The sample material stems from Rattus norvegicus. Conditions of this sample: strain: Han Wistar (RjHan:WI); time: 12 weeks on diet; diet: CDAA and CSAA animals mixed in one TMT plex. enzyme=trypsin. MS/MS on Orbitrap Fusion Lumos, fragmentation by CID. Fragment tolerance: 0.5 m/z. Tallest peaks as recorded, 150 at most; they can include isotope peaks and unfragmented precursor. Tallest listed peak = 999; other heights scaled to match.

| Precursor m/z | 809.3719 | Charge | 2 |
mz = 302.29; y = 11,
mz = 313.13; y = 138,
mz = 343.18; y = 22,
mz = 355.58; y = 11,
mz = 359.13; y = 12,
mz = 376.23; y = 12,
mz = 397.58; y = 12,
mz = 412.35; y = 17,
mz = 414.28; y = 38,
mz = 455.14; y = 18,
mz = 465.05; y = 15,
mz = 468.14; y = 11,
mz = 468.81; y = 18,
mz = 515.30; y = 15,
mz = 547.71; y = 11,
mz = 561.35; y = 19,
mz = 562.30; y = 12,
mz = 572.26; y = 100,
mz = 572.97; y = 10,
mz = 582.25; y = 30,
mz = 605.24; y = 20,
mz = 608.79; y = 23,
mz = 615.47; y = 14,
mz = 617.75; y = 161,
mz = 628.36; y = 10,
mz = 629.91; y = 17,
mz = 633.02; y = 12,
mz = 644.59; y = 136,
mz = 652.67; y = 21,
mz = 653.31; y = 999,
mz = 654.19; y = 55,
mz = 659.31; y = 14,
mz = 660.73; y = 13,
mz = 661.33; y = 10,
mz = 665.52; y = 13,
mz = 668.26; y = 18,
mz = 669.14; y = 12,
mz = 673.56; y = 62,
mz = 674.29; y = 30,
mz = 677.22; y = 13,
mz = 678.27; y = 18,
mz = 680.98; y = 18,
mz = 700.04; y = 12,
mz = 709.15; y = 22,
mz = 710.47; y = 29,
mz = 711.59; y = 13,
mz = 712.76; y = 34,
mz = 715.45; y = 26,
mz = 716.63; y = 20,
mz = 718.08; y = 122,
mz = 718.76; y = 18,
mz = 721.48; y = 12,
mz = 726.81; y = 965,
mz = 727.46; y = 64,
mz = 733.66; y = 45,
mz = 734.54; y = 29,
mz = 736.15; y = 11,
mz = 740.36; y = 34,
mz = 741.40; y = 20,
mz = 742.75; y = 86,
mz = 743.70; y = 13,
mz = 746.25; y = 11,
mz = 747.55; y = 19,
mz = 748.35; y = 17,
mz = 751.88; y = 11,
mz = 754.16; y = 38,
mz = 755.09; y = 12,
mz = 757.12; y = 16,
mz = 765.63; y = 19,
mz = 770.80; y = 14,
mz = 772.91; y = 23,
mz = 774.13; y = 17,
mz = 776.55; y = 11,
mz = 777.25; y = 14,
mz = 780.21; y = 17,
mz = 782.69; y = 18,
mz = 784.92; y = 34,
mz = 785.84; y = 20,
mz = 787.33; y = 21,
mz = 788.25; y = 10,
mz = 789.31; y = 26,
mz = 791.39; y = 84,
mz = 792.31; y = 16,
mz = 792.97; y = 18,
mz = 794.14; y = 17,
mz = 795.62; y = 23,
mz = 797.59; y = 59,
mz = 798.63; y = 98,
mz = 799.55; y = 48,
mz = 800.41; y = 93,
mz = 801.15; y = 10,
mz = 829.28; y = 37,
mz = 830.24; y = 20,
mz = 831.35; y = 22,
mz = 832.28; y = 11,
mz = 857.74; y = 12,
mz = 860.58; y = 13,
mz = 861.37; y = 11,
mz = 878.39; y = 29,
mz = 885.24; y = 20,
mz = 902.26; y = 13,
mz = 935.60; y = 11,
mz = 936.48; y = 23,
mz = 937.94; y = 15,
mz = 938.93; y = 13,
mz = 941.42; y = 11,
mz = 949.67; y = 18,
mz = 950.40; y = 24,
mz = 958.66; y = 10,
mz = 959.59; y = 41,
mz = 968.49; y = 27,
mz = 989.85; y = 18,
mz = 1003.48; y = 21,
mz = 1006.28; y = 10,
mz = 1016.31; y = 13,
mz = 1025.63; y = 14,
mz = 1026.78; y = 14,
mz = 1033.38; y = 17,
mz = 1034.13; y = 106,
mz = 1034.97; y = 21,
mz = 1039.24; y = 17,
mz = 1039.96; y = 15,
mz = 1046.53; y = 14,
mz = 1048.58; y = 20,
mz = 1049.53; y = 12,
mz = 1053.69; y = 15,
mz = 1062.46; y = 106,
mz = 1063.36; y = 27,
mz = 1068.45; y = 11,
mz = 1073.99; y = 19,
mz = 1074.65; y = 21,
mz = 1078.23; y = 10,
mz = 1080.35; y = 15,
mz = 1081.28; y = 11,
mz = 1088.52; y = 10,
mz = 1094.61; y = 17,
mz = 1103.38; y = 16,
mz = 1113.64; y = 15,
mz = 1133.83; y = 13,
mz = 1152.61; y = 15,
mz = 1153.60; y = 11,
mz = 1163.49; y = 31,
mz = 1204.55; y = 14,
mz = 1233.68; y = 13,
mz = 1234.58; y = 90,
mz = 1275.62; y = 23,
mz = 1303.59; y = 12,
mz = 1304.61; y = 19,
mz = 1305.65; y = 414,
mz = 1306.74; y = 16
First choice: [+229.1629]-LATGSDDNC[+57.0215]AAFF
Confidence in the match: very strong, 99%
Elemental formula: C67[13C]4H105N16[15N]O24S
Theoretical neutral mass: 1616.7344 Da
Backbone bonds with an ion: 7 of 12
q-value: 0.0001
Observed mass: 1616.729 Da
Cleavage: one end was not made by the enzyme
Order not shown by the fragments: T3-G4, S5-N8
Fragment assignments: 313.13 = y2+ | 343.18 = b1+ | 414.28 = b2+ | 572.26 = b4+ | 800.41 = prec-H2O++ | 1003.48 = b8+ | 1163.49 = b9+ | 1234.58 = b10+ | 1275.62 = y12+ | 1305.65 = b11+ | 1306.74 = b11+ isotope